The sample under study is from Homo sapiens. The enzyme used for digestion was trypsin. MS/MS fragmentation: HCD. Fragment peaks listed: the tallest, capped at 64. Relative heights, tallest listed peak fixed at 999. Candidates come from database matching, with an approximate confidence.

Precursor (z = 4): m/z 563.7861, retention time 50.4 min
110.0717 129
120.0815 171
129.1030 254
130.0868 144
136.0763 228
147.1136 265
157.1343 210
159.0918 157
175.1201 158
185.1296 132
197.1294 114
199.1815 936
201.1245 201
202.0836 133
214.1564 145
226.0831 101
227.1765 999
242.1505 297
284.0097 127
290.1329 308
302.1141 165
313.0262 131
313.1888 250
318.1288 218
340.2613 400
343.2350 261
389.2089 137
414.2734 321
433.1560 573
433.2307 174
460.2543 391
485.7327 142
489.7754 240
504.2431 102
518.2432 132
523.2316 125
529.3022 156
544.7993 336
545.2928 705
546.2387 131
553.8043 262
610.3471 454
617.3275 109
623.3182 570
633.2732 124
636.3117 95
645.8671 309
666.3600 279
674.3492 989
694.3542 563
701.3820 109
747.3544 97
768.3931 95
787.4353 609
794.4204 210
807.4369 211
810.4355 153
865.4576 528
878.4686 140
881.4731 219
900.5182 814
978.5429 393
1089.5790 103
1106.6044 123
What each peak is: y1 +K at 147.1136 | y3 +PV at 343.2350 | y4 +A at 414.2734 | y5 +D at 529.3022 | y6 +H at 666.3600 | y7 +Q at 794.4204 | y8 +A at 865.4576 | y8^2 at 433.2307 | y9 +I at 978.5429 | y9^2 at 489.7754 | y10 +Q at 1106.6044 | y10^2 at 553.8043 | y11^2 +I at 610.3471 | y12^2 +A at 645.8671 | y15^2 +SNQ at 810.4355 | b2 +MW at 318.1288 | b3 +D at 433.1560 | b4 +L at 546.2387 | b5 +S at 633.2732 | y1-H2O at 129.1030 | y1-NH3 at 130.0868 | y10-NH3 at 1089.5790 | y10-H2O^2 at 544.7993 | y10-NH3^2 at 545.2928 | y13-NH3^2 at 701.3820 | a2 at 290.1329 | a4 at 518.2432 | internal AI-CO at 157.1343 | internal AI at 185.1296 | internal PV at 197.1294 | internal LS at 201.1245 | internal SN at 202.0836 | internal IQ-CO at 214.1564 | internal IQ at 242.1505 | internal WD at 302.1141 | internal QAI at 313.1888 | H immonium at 110.0717 | W immonium at 159.0918
ID: MWDLSSNQAIQIAQHDAPVK (prob. 0.99)
PTMs: none; Calculated mass: 2251.1056 Da; Explained intensity: 52%; Source protein: mRNA export factor RAE1 (RAE1, P78406); Location: 112-131; Taxon: Homo sapiens; Order taken from the database: M1-W2, S6-Q8, P18-V19